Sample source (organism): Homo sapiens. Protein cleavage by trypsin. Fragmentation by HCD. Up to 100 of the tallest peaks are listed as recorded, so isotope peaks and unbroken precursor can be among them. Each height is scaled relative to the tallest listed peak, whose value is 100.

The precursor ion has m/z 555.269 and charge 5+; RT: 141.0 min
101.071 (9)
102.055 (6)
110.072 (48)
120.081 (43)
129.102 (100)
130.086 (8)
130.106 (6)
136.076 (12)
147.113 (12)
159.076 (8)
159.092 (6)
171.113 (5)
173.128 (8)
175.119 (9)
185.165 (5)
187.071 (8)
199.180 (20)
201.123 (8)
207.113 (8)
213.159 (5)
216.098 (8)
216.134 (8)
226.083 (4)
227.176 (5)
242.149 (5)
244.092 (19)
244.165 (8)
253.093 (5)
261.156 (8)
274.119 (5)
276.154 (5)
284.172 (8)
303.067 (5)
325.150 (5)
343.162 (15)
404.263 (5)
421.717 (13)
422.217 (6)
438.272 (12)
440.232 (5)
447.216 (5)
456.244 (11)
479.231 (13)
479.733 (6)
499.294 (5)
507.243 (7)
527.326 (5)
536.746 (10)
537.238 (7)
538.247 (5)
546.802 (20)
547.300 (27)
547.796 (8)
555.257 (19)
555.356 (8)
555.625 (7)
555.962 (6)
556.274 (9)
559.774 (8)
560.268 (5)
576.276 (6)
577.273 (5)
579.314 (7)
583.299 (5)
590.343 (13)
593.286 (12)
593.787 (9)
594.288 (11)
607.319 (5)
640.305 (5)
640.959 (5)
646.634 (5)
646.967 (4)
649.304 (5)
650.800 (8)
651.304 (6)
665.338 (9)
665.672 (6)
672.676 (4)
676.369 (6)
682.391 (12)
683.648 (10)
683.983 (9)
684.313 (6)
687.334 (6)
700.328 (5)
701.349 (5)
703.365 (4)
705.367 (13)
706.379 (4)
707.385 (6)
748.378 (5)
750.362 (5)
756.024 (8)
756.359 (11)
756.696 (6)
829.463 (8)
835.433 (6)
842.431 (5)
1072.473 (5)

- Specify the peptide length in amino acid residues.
  23 amino acid residues.

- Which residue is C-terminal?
  Lysine (K).

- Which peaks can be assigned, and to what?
  y1-H2O 129.102, immonium H 110.072, immonium F 120.081, b4-NH3 343.162, y4 590.343, y6^2+ 421.717, y5 705.367, y7^2+ 479.231, y9^2+ 593.286, y1 147.113, immonium Y 136.076, y9^2+ 2nd isotope 594.288, y18^3+ isotope 756.359, y8^2+ 536.746, immonium Q 101.071, y9^2+ isotope 593.787, b2 216.134, y10^2+ 650.800, y18^3+ 756.024, y1-NH3 130.086, y18^3+ 2nd isotope 756.696, b12^2+ 687.334, y7^2+ isotope 479.733, y1-H2O isotope 130.106, immonium W 159.092, b8 835.433, y6^2+ isotope 422.217, y10^2+ isotope 651.304, b6-H2O 576.276, y15^3+ 646.634, y11^2+ 700.328, y8 1072.473, y6 842.431, y3 404.263, y15^3+ isotope 646.967

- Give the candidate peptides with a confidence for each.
  SKGSFSIQHTYHVDIN[Deamidated]DHDWTRK 99%

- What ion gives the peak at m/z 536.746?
  The ion y8^2+ gives the peak at m/z 536.746; it corresponds to the last 8 residues (NDHDWTRK), charge 2+.

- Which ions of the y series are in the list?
  y1, y3, y4, y5, y6, y7, y8, y9, y10, y11, y15 and y18.